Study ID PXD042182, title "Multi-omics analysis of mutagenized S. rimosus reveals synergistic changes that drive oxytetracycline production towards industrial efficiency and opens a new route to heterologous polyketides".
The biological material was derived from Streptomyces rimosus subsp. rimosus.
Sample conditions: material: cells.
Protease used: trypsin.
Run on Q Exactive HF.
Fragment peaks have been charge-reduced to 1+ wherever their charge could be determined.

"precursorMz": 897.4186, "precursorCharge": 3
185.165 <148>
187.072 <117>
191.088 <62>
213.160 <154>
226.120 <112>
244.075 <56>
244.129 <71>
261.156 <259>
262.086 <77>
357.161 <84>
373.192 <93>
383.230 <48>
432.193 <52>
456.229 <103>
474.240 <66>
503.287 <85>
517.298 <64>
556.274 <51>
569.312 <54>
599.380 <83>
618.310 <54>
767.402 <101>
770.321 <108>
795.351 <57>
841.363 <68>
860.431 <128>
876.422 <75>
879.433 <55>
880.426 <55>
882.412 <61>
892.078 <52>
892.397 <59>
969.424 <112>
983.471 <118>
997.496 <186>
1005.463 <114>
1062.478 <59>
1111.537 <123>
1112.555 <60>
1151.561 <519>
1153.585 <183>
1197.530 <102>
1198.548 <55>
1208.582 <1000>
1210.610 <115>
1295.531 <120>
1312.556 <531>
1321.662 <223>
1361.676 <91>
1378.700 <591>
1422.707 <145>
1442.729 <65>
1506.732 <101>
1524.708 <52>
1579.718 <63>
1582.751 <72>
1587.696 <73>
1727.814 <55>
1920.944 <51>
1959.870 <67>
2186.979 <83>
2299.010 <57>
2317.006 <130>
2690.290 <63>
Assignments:
261.156 → y2
503.287 → y4
618.310 → y5
860.431 → y7
997.496 → y8
1111.537 → y9
556.274 → y9(2+)
1210.610 → y10
1378.700 → y12
1920.944 → y17
187.072 → b2
770.321 → b7
841.363 → b8
969.424 → b9
1197.530 → b11
1312.556 → b12
1579.718 → b15
1959.870 → b18
2317.006 → b21
244.129 → y2-NH3
1361.676 → y12-NH3
1295.531 → b12-NH3
2299.010 → b21-H2O
Top candidate: DAANFNHAQLDDPAVNHEIDEINK, 0.99
Modified residues: none
Theoretical neutral mass: 2689.2368 Da
Share of listed intensity explained: 41%
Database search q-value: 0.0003
Source protein: Glutathione-binding protein GsiB (gsiB, A0ABY3Z012)
Observed mass: 2689.234 Da
Order not shown by the fragments: D1-A2, A3-H7, L10-D11, P13-A14, N23-K24